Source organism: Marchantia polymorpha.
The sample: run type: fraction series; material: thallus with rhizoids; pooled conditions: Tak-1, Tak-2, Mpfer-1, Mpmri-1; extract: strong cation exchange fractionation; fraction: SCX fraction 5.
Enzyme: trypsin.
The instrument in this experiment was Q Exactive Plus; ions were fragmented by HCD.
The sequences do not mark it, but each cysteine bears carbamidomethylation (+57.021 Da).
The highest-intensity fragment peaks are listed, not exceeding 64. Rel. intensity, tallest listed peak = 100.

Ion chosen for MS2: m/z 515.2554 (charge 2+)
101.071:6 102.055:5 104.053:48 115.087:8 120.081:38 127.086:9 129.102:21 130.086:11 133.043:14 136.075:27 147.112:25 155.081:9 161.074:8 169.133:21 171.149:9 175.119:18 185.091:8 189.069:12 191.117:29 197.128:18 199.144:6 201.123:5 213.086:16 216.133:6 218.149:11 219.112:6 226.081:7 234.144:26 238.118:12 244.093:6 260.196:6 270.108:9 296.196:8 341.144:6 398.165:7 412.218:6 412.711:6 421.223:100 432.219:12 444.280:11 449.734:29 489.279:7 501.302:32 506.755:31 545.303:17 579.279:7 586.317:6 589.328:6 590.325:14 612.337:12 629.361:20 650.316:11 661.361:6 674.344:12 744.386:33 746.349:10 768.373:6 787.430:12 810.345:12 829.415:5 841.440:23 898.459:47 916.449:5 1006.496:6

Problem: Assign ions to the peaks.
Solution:
147.112  y(1)
234.144  y(2)
444.280  y(4)
501.302  y(5)
629.361  y(6)
744.386  y(7)
841.440  y(8)
421.223  y(8)++
898.459  y(9)
449.734  y(9)++
189.069  b(2)
129.102  y(1)-H2O
130.086  y(1)-NH3
216.133  y(2)-H2O
612.337  y(6)-NH3
412.218  y(8)-H2O++
412.711  y(8)-NH3++
161.074  a(2)
127.086  GP-CO internal
155.081  GP internal
185.091  PD-CO internal
201.123  LS internal
213.086  PD internal
244.093  DQ internal
270.108  GPD internal
341.144  PDQ internal
398.165  GPDQ internal
101.071  immonium Q
104.053  immonium M

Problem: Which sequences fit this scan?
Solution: MGPDQGPLSK, probability 99%

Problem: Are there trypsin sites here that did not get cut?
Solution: Missed cleavages: none.

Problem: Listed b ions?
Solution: b2.